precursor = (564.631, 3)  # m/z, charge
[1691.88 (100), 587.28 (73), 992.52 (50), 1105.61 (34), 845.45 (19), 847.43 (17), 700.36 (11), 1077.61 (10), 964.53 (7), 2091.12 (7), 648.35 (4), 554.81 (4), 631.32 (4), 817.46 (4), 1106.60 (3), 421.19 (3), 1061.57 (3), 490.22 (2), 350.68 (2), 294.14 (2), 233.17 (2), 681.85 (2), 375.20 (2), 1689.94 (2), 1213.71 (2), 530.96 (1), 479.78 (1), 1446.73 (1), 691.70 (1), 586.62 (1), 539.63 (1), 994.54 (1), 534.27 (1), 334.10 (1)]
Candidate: PGHEPLK[hydroxyisobutyryl]FLPDEAR
Confidence: highly likely
Not ruled out: none in contention
Modified residues: hydroxyisobutyrylation on K7; Calculated mass: 1690.8679 Da; Share of listed intensity explained: 91%; Bonds covered: 8 of 13; Species: Mus musculus; Order not fixed by the main ion series: P1-E4, P5-L6, A13-R14
Peak identities: 1691.88 = precursor, 587.28 = y5, 992.52 = b8, 1105.61 = b9, 845.45 = b7, 847.43 = y7, 700.36 = y6, 1077.61 = a9, 964.53 = a8, 631.32 = b6, 817.46 = a7, 421.19 = b4, 1061.57 = y8, 490.22 = y4, 350.68 = y6^2+, 294.14 = y5^2+, 375.20 = y3, 1446.73 = b12

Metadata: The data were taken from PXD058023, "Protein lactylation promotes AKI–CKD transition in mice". The sample material stems from Mus musculus. Experimental condition: material: kidney. The proteins were cleaved with trypsin. Recorded on timsTOF Pro. The software merged each recognised isotope cluster into one peak at charge 1.